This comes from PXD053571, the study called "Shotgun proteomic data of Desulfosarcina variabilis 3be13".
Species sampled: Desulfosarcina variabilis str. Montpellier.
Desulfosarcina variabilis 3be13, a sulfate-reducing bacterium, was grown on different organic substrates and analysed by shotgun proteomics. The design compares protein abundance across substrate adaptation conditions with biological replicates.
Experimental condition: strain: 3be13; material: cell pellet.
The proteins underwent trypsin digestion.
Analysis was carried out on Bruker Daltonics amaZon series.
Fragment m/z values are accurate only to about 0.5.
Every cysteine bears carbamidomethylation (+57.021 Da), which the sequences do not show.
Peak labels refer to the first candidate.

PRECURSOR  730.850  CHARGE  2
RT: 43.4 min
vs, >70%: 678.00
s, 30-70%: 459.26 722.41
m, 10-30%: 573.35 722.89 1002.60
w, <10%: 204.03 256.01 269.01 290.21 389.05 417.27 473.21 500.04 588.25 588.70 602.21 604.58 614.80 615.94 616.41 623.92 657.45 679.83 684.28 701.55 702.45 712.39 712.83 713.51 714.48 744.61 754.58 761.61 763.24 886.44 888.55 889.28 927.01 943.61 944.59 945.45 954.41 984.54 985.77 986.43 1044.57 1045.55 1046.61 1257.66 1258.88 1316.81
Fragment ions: [(204.03, "y2 +GK"), (459.26, "y5 +PGT"), (573.35, "y6 +N"), (701.55, "y7 +Q"), (886.44, "y9 +GQ"), (943.61, "y10 +G"), (1044.57, "y11 +T"), (623.92, "y13 2+ +AM"), (417.27, "b4"), (888.55, "b9"), (1002.60, "b10 +N"), (1257.66, "b13 +PGT"), (984.54, "b10-H2O"), (1045.55, "y11 isotope")]
Matches:
* ITAMTGGQQNPGTGK (firm)
PTMs: none
Chemical formula: C59H101N19O22S
Calculated monoisotopic mass: 1459.7089 Da
Bonds covered: 8 of 14
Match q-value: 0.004
From protein: Indolepyruvate oxidoreductase subunit IorA (iorA-1_1, A0A5K7ZRB4)
Protein positions: 453-467